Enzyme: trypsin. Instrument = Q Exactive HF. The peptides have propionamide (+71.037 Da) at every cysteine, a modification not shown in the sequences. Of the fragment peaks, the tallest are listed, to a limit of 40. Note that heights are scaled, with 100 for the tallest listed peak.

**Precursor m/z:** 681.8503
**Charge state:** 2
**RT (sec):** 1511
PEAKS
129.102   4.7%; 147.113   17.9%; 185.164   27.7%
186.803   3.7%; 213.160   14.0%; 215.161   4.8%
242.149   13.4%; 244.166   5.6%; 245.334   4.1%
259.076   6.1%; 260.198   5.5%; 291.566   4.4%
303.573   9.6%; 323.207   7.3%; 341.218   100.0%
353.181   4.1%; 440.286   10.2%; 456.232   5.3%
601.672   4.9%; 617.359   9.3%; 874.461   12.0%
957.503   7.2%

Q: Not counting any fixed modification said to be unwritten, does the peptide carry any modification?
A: Yes. What should be reported: oxidation on M4.

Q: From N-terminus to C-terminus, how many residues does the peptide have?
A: The peptide is 11 residues long.

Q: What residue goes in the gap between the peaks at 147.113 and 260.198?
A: Subtraction gives 113.085, which matches the residue mass of leucine or isoleucine (L/I) (113.084).

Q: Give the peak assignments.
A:
- 147.11: y1
- 260.20: y2
- 617.36: y5
- 874.46: y7
- 213.16: b2
- 129.10: y1-H2O
- 957.50: y8-CH4SO
- 185.16: a2

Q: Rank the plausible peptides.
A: VLEM[+15.9949]EQTQQLK (prob. 99%)

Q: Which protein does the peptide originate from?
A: Dysbindin (DTNBP1, Q2HJA5), residues 181 to 191.